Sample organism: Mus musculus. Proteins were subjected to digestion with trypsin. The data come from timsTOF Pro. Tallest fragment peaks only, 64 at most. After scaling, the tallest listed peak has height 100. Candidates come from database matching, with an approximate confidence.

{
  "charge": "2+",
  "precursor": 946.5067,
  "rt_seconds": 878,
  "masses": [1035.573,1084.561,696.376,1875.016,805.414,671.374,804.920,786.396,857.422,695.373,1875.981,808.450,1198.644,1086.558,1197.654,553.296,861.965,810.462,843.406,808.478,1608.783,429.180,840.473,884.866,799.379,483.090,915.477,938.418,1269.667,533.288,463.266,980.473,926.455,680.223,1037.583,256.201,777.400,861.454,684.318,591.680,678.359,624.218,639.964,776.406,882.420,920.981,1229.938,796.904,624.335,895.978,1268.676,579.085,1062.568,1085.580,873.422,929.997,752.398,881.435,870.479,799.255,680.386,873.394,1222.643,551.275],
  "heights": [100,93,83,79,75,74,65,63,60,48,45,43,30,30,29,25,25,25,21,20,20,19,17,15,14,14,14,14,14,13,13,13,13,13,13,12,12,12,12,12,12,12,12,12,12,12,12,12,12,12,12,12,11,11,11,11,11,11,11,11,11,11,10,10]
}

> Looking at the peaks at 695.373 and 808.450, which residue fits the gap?
The residue matching the gap of 113.077 is leucine or isoleucine (L/I), residue mass 113.084.

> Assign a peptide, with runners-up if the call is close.
[+57.0215]-LLGPDAAINLADPDGALAK
ID confidence: high
Other possibilities: none

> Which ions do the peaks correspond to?
a2 = 256.201, b5 = 553.296, b6 = 624.335, y7 = 671.374, b7 = 695.373, y16^2+ = 776.406, y8 = 786.396, y17^2+ = 804.920, b8 = 808.450, y9 = 857.422, y18^2+ = 861.454, b10 = 1035.573, y11 = 1084.561, y12 = 1197.654, y13 = 1268.676

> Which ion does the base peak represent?
m/z: 1035.573 | Ion: b10 | Description: the first 10 residues (LLGPDAAINL), charge 1+

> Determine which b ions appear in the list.
b5, b6, b7, b8 and b10.